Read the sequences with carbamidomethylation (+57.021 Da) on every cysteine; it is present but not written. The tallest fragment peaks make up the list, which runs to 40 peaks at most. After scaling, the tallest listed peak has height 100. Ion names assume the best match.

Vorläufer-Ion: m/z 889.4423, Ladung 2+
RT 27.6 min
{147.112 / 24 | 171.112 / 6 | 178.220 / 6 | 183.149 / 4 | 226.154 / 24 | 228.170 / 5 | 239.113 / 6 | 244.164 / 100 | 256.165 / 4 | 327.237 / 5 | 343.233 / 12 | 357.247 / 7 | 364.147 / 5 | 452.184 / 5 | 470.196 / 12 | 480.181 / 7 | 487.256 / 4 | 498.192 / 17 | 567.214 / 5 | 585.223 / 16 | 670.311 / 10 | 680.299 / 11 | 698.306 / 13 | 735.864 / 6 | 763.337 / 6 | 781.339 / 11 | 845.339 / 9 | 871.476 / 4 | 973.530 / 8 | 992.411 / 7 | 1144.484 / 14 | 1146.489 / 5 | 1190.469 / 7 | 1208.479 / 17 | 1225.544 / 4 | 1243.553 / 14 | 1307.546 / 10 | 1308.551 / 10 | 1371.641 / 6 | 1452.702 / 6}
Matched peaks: y1 (147.11), y2 (244.16), y3 (343.23), b5 (498.19), b6 (585.22), b7 (698.31), b8 (845.34), b9 (992.41), b11 (1208.48), b12 (1307.55), y2-H2O (226.15), b5-H2O (480.18), b6-H2O (567.21), b7-H2O (680.30), b8-CH4SO (781.34), b11-CH4SO (1144.48), b11-H2O (1190.47), b12-CH4SO (1243.55), b13-CH4SO (1371.64), a5 (470.20), a7 (670.31), internal VK (228.17), internal TH (239.11), internal VKV (327.24), internal FTD (364.15), b12 M+1 (1308.55)
Candidate: GSDTHSLM(+15.99)FTDVKVPK 0.90
Mods: oxidation on M8; Molecular formula: C77H124N20O26S; Matched intensity: 83%; Bonds covered: 10 of 15; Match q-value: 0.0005; Protein: Cyclohex-1-ene-1-carbonyl-CoA dehydrogenase (Fjoh_0455, A5FMS2); Taxon: Flavobacterium johnsoniae; Neutral mass: 1776.870 Da; Residues whose order the peaks leave open: G1-H5, T10-D11

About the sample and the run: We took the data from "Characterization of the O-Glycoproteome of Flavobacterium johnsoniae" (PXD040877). Source species: Flavobacterium johnsoniae UW101. Conditions of this sample: strain: UW101; material: soluble fraction; extract: SDS-PAGE gel bands, trypsin digest. The protease used was trypsin. Instrument | Orbitrap Fusion Lumos.